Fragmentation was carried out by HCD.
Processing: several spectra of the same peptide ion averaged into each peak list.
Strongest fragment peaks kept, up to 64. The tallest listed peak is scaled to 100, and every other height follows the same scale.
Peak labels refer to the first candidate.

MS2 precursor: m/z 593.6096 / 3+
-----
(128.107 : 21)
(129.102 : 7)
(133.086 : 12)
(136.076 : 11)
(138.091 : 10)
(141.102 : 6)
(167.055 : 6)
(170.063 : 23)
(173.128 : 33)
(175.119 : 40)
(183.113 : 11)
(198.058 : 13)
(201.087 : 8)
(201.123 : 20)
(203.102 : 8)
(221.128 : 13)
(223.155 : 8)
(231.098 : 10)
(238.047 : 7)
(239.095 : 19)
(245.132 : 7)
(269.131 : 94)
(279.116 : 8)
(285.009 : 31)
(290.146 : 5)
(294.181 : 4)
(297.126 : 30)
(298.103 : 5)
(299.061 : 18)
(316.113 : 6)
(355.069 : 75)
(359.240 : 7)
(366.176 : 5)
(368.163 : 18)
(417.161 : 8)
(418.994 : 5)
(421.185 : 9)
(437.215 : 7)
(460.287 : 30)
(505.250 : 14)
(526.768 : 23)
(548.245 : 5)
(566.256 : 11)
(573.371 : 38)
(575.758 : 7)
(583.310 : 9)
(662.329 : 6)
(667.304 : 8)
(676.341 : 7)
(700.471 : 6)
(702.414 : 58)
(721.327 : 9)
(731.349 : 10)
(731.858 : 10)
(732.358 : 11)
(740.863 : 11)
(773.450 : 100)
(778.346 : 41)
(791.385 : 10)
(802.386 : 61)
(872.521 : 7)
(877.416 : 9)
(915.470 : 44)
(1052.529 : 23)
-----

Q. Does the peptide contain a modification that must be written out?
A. Yes, phosphorylation on S10.

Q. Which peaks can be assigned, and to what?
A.
175.119: y1 +R
290.146: y2 +D
421.185: y3 +M
662.329: y5 +QL
575.758: y9^2
201.123: b2 +VT
731.349: y6-98
366.176: y6-98^2
802.386: y7-98
915.470: y8-98
1052.529: y9-98
526.768: y9-98^2
583.310: y10-98^2
676.341: y12-98^2
740.863: y13-98^2
791.385: y14-98^2
183.113: b2-18
173.128: a2
298.103: int. EAD-18
316.113: int. EAD
417.161: int. TEAD
437.215: int. ADIH

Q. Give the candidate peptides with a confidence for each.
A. {"VTEADIHIAS(ph)QLMDR": "99%"}

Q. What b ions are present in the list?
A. b2.

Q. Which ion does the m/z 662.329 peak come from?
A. The signal at m/z 662.329 is annotated y5: the last 5 residues (QLMDR), charge 1+.

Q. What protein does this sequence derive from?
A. Co-chaperone protein DjlA (djlA, P31680), residues 72 to 86.